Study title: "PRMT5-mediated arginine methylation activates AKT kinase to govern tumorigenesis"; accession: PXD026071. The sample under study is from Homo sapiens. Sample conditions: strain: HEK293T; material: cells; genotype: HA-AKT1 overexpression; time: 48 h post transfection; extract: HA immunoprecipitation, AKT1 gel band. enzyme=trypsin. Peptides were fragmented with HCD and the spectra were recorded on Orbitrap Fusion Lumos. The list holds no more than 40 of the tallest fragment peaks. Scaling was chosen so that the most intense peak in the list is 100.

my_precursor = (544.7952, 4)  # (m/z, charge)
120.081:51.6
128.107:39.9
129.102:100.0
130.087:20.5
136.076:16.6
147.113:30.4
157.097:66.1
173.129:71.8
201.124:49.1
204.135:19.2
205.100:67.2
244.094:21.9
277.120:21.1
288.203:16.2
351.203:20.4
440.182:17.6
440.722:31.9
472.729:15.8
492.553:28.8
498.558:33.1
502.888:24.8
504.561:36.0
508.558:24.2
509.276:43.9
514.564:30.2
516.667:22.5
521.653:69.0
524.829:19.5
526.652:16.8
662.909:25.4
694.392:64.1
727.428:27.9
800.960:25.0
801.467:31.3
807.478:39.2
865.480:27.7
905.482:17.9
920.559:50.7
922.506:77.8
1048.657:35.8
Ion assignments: 120.081 immonium F; 129.102 y1-H2O; 130.087 y1-NH3; 136.076 immonium Y; 147.113 y1; 173.129 a2; 201.124 b2; 204.135 y2; 244.094 int(NE); 277.120 int(EF); 351.203 y3; 440.182 int(FEY); 509.276 y5; 524.829 y10 2+; 662.909 y12 2+; 694.392 y7; 727.428 y13 2+; 800.960 y14 2+; 801.467 y14 2+ iso1; 807.478 y8; 865.480 y15 2+; 920.559 y9; 922.506 y16 2+; 1048.657 y10
Top hit: VTMNEFEYLKLLGKGTFGK isolated at M+1
Chance of being right: 90%
Formula: C101H159N23O28S; Calculated monoisotopic mass: 2174.1446 Da; Backbone bonds with an ion: 14 of 18; Neutral mass: 2175.152 Da (M+1 peak); Order taken from the database: V1-T2, Y8-L9, G13-K14, G15-T16